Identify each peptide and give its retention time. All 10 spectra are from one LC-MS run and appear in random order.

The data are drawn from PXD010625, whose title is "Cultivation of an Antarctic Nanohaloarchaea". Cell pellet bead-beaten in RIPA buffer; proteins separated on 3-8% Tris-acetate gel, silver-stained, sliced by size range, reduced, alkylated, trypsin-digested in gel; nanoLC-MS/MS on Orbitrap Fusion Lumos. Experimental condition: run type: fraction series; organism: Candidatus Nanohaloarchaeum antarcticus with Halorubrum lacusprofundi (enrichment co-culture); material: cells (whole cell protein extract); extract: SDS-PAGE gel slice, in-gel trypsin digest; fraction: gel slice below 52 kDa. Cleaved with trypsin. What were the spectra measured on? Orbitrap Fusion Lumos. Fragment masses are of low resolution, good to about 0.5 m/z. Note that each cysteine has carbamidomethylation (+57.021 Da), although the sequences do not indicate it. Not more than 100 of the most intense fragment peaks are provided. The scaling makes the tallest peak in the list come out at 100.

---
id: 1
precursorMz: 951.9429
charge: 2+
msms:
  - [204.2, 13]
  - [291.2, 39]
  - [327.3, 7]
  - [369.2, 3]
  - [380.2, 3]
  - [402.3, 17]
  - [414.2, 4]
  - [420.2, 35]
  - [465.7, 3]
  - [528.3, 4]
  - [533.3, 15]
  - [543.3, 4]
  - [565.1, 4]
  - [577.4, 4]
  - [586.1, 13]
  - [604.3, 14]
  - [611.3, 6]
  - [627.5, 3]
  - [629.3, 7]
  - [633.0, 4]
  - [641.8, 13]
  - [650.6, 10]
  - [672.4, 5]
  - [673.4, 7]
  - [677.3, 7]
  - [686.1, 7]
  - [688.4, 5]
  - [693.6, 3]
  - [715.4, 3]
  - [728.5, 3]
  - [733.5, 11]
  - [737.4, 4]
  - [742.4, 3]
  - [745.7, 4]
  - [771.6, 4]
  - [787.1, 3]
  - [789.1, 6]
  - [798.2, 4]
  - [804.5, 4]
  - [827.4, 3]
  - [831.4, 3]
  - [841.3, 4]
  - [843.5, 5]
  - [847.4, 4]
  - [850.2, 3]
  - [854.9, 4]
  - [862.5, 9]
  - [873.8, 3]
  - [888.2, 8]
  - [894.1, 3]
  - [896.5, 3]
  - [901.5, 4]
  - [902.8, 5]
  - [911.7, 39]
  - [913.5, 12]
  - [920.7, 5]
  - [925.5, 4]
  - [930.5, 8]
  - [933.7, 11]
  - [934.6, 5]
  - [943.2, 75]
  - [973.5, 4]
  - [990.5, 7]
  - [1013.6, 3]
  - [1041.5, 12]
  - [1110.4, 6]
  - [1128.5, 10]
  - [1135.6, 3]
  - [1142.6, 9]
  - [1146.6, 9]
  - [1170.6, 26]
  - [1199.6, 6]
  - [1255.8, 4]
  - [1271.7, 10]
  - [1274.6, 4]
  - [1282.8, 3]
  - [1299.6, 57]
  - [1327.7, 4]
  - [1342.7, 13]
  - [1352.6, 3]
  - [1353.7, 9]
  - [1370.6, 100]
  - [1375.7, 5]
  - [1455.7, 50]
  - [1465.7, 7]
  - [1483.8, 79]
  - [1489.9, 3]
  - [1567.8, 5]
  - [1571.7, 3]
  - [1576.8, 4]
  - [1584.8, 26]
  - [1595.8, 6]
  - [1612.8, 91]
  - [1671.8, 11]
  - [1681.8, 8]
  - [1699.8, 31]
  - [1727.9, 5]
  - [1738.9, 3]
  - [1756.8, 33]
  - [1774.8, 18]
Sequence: [Gln->pyro-Glu]-QNTSNTQRQEEAIESGK (confident)
Marked peaks:
- 1370.6: b12
- 1612.8: b14
- 1483.8: b13
- 943.2: prec-H2O 2+
- 1299.6: b11
- 1455.7: a13
- 291.2: y3
- 420.2: y4
- 1756.8: b16
- 1699.8: b15
- 1584.8: a14
- 1170.6: b10
- 1774.8: y16-NH3
- 402.3: y4-H2O
- 533.3: y5
- 604.3: y6
- 586.1: b10 2+
- 204.2: y2
- 1041.5: b9
- 913.5: b8
- 733.5: y7
- 1671.8: a15
- 1128.5: y10-H2O
- 1271.7: a11
- 650.6: b11 2+
- 1146.6: y10
- 862.5: y8
- 1353.7: b12-NH3
- 1142.6: a10
- 1681.8: b15-H2O
- 629.3: b6
- 990.5: y9
- 327.3: b3
- 1465.7: b13-H2O
- 1595.8: b14-NH3
- 611.3: b6-H2O
- 789.1: y14 2+
- 688.4: y12 2+
- 1375.7: y12
- 528.3: b5
- 1274.6: y11
- 1576.8: y14
- 973.5: y9-NH3
- 414.2: b4
- 1489.9: y13
- 715.4: y7-H2O
- 1738.9: b16-H2O
- 1352.6: b12-H2O
RT (min): 23.8

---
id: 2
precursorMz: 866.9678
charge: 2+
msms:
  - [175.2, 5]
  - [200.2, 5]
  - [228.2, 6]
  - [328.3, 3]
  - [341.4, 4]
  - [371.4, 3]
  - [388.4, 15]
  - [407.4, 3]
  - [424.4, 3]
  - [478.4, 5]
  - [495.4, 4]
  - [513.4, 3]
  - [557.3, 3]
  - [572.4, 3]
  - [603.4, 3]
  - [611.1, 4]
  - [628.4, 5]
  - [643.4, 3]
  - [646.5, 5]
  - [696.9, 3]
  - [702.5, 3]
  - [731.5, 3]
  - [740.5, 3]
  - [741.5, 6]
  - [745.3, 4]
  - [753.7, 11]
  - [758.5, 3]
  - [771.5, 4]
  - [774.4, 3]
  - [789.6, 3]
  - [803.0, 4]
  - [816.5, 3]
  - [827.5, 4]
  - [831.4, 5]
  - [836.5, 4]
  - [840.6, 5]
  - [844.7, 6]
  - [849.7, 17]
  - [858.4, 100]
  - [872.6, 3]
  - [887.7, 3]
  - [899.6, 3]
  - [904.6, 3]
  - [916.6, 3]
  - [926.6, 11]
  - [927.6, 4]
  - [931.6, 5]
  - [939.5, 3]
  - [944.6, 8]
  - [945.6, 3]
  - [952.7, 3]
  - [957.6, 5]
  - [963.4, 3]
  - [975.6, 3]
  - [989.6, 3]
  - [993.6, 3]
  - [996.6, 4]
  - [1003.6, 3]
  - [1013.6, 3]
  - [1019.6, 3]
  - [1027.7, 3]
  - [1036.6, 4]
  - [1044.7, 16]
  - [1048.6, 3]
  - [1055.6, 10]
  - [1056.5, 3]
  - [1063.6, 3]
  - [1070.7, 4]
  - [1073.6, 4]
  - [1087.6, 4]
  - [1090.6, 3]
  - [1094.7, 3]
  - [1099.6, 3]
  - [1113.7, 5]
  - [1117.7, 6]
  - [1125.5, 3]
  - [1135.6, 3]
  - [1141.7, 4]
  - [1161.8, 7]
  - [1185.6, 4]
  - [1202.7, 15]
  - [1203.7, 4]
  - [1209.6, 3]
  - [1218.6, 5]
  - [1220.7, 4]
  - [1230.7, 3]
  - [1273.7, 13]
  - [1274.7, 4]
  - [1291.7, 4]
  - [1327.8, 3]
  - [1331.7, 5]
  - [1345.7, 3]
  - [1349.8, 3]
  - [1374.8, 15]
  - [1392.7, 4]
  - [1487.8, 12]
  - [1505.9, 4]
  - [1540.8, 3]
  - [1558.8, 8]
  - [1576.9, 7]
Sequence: QVLTAFESVLAADGRR (confident)
Marked peaks:
- 858.4: prec-H2O 2+
- 1374.8: y13-H2O or a14
- 388.4: y3
- 1202.7: y11-H2O or a12
- 1273.7: y12-H2O
- 1487.8: y14-H2O
- 753.7: y14 2+
- 926.6: y9-H2O
- 1055.6: y10-H2O
- 944.6: y9
- 1558.8: b15
- 228.2: b2
- 741.5: y7-NH3
- 200.2: a2
- 628.4: y6-NH3
- 957.6: b9-H2O
- 175.2: y1
- 1392.7: y13
- 1073.6: y10
- 771.5: b7-H2O
- 1505.9: y14
- 1291.7: y12
- 1070.7: b10-H2O
- 341.4: b3
- 1141.7: b11-H2O
- 1220.7: y11
- 495.4: b5-H2O
- 643.4: b6-NH3
- 424.4: b4-H2O
- 789.6: b7
- 1327.8: b13-H2O
- 740.5: y7-H2O
- 1056.5: y10-H2O iso1
- 1230.7: b12
- 1345.7: b13
- 371.4: y3-NH3
- 975.6: b9
- 1540.8: b15-H2O
- 758.5: y7
- 945.6: y9 iso1
- 513.4: b5
RT (min): 36.3

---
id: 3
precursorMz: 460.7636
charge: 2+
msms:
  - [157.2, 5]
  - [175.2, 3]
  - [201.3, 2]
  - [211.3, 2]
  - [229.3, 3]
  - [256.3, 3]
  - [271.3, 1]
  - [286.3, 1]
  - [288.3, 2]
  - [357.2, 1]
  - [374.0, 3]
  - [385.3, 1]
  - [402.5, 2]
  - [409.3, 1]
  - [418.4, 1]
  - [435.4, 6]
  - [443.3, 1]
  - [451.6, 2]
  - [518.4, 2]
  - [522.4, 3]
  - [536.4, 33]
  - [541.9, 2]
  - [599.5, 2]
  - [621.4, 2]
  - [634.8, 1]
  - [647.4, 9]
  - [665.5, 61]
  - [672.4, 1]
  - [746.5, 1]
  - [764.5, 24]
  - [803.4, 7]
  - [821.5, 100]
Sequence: VGVETFLR (confident)
Marked peaks:
- 821.5: y7
- 665.5: y5
- 536.4: y4
- 764.5: y6
- 647.4: y5-H2O
- 803.4: y7-H2O
- 435.4: y3
- 175.2: y1
- 256.3: b3
- 288.3: y2
RT (min): 32.8

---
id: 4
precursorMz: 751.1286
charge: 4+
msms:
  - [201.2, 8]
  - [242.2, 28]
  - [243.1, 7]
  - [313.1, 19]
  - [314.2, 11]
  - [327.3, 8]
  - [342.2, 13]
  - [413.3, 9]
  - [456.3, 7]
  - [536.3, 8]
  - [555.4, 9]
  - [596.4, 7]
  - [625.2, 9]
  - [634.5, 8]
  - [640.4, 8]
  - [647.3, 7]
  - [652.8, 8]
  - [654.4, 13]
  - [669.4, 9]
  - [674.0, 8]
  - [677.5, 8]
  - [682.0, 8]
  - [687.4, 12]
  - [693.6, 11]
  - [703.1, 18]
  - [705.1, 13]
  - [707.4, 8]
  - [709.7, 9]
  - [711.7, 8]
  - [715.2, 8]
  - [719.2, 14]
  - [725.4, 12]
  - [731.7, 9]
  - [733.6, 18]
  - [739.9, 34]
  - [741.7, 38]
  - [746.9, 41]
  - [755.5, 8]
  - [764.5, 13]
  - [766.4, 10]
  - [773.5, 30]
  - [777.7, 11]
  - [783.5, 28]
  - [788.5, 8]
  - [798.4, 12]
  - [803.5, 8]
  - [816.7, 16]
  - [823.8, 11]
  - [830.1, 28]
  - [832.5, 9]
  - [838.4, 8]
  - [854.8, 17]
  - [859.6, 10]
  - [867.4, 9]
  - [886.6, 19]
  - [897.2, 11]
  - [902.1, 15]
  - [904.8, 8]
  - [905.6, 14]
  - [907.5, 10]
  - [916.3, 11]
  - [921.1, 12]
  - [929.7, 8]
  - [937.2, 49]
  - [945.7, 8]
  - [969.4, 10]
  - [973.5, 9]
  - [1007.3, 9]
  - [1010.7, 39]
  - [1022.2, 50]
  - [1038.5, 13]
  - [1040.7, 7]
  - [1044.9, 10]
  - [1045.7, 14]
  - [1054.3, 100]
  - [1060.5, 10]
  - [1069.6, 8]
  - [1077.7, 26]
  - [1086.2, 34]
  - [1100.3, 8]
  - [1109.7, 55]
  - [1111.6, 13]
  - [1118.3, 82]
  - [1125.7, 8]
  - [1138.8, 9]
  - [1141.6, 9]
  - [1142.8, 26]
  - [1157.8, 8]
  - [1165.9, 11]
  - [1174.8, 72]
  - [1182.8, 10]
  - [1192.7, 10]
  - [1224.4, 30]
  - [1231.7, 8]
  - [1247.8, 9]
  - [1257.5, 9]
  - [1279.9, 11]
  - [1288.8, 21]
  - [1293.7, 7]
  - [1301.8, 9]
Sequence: AAVAIEVIQSFTLIHDDIM[Oxidation]DEDDLRR (confident)
Marked peaks:
- 1054.3: y17 2+
- 1118.3: y18 2+
- 1174.8: y19 2+
- 937.2: y15 2+
- 746.9: prec-H2O 4+
- 1010.7: y16 2+
- 1224.4: y20 2+
- 773.5: y12 2+
- 830.1: y13 2+
- 242.2: b3
- 1288.8: y21 2+
- 313.1: b4
- 886.6: y14 2+
- 654.4: b7
- 1111.6: b11-H2O
- 1279.9: b23 2+ or y21-H2O 2+
- 969.4: b18 2+
- 555.4: b6
- 803.5: y6
- 1100.3: b20 2+
- 788.5: b15-H2O 2+
- 647.3: y10 2+
- 1293.7: y10
RT (min): 42.0

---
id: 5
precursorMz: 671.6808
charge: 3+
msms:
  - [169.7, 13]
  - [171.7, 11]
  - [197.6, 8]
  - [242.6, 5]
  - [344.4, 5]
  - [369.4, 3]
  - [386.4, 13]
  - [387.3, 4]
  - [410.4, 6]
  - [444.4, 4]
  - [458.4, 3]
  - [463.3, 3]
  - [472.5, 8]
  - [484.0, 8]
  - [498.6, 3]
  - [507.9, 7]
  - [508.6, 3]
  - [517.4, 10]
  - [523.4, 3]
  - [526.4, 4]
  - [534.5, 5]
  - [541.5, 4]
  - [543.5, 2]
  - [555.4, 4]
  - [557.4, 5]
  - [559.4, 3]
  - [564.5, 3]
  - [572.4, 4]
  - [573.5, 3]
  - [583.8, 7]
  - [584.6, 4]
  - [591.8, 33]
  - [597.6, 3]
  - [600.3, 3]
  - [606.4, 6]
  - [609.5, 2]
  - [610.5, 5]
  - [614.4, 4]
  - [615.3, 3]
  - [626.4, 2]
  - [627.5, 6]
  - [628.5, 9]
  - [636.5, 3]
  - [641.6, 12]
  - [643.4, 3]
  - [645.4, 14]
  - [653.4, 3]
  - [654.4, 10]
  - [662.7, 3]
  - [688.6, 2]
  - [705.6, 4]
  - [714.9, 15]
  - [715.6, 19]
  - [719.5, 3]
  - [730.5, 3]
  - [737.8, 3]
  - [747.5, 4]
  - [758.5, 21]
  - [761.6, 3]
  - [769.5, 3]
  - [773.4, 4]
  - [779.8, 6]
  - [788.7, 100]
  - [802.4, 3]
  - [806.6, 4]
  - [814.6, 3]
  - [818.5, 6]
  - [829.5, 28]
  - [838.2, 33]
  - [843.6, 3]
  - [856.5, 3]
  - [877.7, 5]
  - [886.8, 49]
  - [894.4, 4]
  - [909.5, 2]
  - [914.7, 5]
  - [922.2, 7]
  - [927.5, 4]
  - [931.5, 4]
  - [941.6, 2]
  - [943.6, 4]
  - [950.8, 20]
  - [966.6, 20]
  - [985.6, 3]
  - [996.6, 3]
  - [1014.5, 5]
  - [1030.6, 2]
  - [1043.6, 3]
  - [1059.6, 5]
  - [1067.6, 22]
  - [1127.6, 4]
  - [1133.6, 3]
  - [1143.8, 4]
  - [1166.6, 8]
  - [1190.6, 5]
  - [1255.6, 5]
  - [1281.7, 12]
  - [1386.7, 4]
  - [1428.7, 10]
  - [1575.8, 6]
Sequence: LGAPVFFDVTHALQMPGGR (confident)
Marked peaks:
- 788.7: y14 2+
- 886.8: y16 2+
- 838.2: y15 2+
- 829.5: y8
- 1067.6: y10
- 758.5: y7
- 966.6: y9
- 950.8: y18 2+
- 714.9: y13 2+
- 645.4: y6
- 386.4: y4
- 641.6: y12 2+
- 1281.7: y12
- 517.4: y5
- 1428.7: y13
- 628.5: b12 2+
- 484.0: y9 2+
- 922.2: y17 2+
- 1575.8: y14
- 1255.6: b12
- 534.5: y10 2+
- 387.3: y4 iso1
- 814.6: b15 2+
RT (min): 39.8

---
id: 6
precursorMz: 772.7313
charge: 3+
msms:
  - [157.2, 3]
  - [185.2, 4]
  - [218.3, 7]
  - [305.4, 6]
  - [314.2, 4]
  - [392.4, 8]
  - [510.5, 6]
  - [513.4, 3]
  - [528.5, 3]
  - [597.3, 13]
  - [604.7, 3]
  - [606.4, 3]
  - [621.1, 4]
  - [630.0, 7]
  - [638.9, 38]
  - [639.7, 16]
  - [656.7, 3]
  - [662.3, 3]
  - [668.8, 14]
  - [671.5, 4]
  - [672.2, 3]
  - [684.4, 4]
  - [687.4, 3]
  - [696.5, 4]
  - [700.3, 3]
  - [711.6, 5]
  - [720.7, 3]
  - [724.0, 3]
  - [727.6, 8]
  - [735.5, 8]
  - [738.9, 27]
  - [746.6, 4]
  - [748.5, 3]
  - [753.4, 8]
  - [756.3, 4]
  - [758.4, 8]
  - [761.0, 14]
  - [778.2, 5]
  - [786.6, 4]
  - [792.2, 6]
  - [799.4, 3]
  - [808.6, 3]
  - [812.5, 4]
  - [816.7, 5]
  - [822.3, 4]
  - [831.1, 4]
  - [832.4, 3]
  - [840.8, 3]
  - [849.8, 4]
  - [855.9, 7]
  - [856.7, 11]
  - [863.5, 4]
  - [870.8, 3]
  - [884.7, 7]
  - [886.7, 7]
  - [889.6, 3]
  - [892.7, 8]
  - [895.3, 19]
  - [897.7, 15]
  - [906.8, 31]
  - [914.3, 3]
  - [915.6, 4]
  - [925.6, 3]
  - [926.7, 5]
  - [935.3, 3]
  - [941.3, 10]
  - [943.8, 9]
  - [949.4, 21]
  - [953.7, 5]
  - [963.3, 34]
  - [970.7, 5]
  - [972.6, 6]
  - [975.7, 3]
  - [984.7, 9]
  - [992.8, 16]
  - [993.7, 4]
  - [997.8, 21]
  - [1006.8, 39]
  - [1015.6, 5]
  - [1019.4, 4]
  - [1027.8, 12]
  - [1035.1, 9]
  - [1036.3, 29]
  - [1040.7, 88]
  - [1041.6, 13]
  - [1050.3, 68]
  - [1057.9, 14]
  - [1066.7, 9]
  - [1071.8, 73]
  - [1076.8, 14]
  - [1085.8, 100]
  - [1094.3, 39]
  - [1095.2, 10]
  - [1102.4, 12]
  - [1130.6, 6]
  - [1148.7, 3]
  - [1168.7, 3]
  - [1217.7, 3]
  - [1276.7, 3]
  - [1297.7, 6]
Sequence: LAEVDRQIDQEREQTLSSAK (confident)
Marked peaks:
- 1085.8: b19 2+
- 1040.7: b9
- 1050.3: b18 2+
- 1006.8: b17 2+
- 638.9: y11 2+
- 963.3: b16 2+
- 906.8: b15 2+
- 997.8: b17-H2O 2+
- 895.3: y15 2+
- 1076.8: b19-H2O 2+
- 597.3: y15 3+
- 1041.6: b9 iso1
- 1102.4: y19 2+
- 1066.7: y18 2+
- 727.6: b12 2+
- 855.9: b14 2+
- 218.3: y2
- 1297.7: b11
- 863.5: y8
- 812.5: b7
- 696.5: y12 2+
- 185.2: b2
- 684.4: b6
- 314.2: b3
- 606.4: y6
- 1168.7: b10
- 1148.7: y10
- 925.6: b8
- 157.2: a2
- 1276.7: y11
RT (min): 26.2

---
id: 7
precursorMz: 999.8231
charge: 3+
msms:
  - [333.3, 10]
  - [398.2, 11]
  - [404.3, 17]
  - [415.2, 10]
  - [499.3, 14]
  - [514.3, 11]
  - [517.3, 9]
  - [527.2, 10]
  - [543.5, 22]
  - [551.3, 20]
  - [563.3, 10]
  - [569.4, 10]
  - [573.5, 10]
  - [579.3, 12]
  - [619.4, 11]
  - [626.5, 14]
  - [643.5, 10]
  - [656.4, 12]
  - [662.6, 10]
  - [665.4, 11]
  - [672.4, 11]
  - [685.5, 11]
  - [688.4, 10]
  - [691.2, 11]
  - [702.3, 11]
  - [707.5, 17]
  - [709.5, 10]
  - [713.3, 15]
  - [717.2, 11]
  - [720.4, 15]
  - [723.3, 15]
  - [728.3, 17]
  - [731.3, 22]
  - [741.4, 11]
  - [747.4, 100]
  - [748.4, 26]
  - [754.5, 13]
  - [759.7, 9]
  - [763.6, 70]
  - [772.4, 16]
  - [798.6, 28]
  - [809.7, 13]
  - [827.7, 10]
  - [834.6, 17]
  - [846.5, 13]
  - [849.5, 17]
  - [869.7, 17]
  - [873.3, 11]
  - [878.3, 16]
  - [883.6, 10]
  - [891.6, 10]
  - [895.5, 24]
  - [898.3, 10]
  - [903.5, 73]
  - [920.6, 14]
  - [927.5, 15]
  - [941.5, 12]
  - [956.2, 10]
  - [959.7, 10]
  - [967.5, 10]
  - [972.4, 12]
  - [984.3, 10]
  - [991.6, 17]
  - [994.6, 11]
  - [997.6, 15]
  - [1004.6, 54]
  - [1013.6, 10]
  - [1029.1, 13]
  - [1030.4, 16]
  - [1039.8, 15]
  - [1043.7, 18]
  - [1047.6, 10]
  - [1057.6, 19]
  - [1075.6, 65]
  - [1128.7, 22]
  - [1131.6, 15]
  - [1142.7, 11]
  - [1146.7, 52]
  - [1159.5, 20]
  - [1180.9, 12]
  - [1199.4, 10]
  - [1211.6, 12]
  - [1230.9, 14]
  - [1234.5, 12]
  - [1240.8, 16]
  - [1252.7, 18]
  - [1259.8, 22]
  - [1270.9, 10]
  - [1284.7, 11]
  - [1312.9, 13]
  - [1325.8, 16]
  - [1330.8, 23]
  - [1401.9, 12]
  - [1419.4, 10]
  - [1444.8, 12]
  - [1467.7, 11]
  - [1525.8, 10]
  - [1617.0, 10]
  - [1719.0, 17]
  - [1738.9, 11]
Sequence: WSSCNIFSTQDQAAAAIAATGVPVFAWK (confident)
Marked peaks:
- 747.4: y6
- 903.5: y8
- 763.6: b13 2+ or y16-H2O 2+
- 1075.6: y10
- 1004.6: y9
- 1146.7: y11
- 895.5: b7
- 1330.8: y13
- 1128.7: y11-H2O
- 731.3: b6-NH3
- 1259.8: y12
- 551.3: y4
- 1057.6: y10-H2O
- 834.6: b15 2+
- 404.3: y3
- 772.4: y16 2+
- 720.4: a6
- 997.6: b19 2+
- 846.5: y7
- 1401.9: y14
- 1211.6: b10
- 1738.9: b16
- 333.3: y2
RT (min): 43.4

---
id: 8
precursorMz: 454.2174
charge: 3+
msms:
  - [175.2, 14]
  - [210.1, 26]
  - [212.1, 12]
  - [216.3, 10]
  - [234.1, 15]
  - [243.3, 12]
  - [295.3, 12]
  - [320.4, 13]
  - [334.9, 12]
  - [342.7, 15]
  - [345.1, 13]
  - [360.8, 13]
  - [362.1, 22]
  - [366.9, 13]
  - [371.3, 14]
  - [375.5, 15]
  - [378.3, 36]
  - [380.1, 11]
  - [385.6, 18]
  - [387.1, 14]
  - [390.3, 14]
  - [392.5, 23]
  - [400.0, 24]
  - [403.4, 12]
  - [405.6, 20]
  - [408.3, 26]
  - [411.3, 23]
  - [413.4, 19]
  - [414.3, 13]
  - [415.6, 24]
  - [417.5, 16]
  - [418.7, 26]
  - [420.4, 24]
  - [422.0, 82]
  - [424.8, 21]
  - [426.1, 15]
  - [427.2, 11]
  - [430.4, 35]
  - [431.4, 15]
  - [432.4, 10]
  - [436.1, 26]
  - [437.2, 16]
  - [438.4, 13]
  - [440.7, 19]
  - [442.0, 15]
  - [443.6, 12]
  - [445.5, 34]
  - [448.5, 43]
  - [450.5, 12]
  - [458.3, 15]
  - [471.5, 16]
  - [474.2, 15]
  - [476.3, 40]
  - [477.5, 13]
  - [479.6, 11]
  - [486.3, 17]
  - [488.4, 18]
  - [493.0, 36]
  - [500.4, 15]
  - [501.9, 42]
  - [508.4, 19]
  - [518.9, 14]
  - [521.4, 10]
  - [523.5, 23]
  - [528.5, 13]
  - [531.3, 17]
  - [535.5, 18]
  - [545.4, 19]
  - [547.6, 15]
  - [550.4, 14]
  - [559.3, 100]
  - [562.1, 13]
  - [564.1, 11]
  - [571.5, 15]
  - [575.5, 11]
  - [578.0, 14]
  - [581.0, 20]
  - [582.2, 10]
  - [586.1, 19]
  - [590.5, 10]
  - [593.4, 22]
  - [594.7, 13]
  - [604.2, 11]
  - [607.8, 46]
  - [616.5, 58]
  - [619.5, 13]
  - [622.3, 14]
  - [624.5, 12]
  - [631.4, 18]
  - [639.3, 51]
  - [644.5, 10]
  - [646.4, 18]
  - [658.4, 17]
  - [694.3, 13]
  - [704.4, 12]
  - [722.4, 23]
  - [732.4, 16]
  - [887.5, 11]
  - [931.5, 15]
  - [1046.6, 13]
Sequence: [Acetyl]-SGKDEYYNKSK (confident)
Marked peaks:
- 559.3: b5
- 616.5: y10 2+
- 639.3: y5
- 607.8: b10 2+
- 448.5: prec-H2O 3+
- 476.3: y4
- 430.4: b4
- 722.4: b6
- 362.1: y3 or b6 2+
- 931.5: y7
- 234.1: y2
- 500.4: b8 2+
- 320.4: y5 2+
- 477.5: y4 iso1
- 1046.6: y8
RT (min): 20.2

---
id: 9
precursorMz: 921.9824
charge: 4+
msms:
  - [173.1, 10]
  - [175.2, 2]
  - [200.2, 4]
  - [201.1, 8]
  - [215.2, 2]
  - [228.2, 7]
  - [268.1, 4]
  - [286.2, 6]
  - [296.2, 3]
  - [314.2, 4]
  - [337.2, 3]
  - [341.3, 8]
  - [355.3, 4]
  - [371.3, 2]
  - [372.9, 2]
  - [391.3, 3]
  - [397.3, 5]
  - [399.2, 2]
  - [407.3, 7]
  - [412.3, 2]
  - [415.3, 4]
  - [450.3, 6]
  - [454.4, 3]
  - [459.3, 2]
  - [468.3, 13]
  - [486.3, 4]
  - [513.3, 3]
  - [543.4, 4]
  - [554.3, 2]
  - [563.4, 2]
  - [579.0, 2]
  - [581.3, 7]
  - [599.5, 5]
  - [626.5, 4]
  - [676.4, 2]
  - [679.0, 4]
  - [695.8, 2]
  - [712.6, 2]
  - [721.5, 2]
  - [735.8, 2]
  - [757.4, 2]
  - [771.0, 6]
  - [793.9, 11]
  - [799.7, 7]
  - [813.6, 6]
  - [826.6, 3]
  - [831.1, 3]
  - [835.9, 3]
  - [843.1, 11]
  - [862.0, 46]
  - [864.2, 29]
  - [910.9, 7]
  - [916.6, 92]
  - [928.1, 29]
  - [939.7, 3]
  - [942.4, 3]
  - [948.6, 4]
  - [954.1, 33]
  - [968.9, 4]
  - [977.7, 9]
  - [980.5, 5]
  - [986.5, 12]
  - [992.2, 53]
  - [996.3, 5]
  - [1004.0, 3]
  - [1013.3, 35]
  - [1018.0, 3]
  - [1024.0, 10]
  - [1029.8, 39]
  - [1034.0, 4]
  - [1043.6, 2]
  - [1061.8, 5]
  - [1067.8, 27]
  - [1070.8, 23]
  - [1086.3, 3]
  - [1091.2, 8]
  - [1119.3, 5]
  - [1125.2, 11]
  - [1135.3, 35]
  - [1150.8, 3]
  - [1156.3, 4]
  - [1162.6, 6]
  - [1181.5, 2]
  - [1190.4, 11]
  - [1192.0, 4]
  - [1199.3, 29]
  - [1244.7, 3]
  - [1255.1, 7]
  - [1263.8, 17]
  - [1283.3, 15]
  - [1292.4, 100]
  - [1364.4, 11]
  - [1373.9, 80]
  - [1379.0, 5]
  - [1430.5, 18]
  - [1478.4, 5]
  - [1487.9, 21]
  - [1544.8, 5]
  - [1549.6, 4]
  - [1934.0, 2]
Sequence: SILTALINLYGEQEDAVKGEAIAEEVDRNPGTIR (confident)
Marked peaks:
- 1292.4: y24 2+
- 1373.9: y25 2+
- 992.2: y27 3+
- 862.0: y24 3+
- 1029.8: y28 3+
- 1135.3: y21 2+
- 1013.3: y19 2+
- 954.1: y26 3+
- 1199.3: y22 2+
- 928.1: y17 2+
- 864.2: y16 2+
- 1070.8: y20 2+
- 1430.5: y26 2+
- 1263.8: y23 2+
- 1283.3: y24-H2O 2+
- 468.3: b5-H2O
- 1190.4: y22-H2O 2+
- 793.9: y22-H2O 3+
- 843.1: y23 3+
- 173.1: a2
- 977.7: y18 2+
- 1091.2: y30 3+
- 201.1: b2
- 581.3: b6-H2O
- 407.3: y7 2+
- 771.0: y14 2+
- 286.2: a3
- 813.6: y7
- 397.3: b4-H2O
- 599.5: b6
- 314.2: b3
- 679.0: y12 2+
- 543.4: y5
- 415.3: b4
- 486.3: b5
- 939.7: b9
- 296.2: b3-H2O
- 826.6: b8
- 175.2: y1
- 712.6: b7
- 371.3: y3-H2O
RT (min): 42.4

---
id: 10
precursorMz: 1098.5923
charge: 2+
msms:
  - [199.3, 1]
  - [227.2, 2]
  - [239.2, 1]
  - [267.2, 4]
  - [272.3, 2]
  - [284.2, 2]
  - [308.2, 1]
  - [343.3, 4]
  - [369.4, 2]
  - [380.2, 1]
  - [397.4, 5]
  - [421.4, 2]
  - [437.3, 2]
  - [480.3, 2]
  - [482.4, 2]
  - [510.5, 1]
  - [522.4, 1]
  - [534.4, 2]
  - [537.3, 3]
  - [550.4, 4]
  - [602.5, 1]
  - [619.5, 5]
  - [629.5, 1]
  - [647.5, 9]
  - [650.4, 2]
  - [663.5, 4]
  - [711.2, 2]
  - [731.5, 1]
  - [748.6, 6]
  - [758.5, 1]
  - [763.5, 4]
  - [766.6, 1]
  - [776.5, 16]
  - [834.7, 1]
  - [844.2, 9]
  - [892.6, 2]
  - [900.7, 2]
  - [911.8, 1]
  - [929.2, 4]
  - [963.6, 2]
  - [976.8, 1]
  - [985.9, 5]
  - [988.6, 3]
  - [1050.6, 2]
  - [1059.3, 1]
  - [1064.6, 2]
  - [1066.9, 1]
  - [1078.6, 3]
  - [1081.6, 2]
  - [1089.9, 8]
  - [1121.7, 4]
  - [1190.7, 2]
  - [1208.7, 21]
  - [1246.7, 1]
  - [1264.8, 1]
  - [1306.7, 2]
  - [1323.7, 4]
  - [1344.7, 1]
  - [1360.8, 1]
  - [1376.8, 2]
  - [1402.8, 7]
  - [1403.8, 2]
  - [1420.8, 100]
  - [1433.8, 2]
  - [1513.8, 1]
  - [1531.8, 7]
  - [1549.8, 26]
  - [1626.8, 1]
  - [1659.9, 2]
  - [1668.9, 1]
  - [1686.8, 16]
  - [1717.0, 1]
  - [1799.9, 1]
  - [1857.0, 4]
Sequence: LLLGLHEPDSGTAELLGHPAR (confident)
Marked peaks:
- 1420.8: y14
- 1549.8: y15
- 1208.7: y12
- 1686.8: y16
- 776.5: b7
- 647.5: b6
- 844.2: y16 2+
- 1089.9: prec-H2O 2+
- 1402.8: y14-H2O
- 1531.8: y15-H2O
- 748.6: a7
- 619.5: a6
- 397.4: b4
- 1121.7: y11
- 763.5: y7
- 1323.7: y13
- 1857.0: y18
- 343.3: y3
- 929.2: y18 2+
- 537.3: y5
- 988.6: b9
- 482.4: a5
- 1190.7: y12-H2O
- 900.7: y17 2+
- 963.6: y9
- 1433.8: b14
- 892.6: y8
- 650.4: y6
- 1659.9: b16
- 480.3: y4
- 1717.0: b17
RT (min): 33.3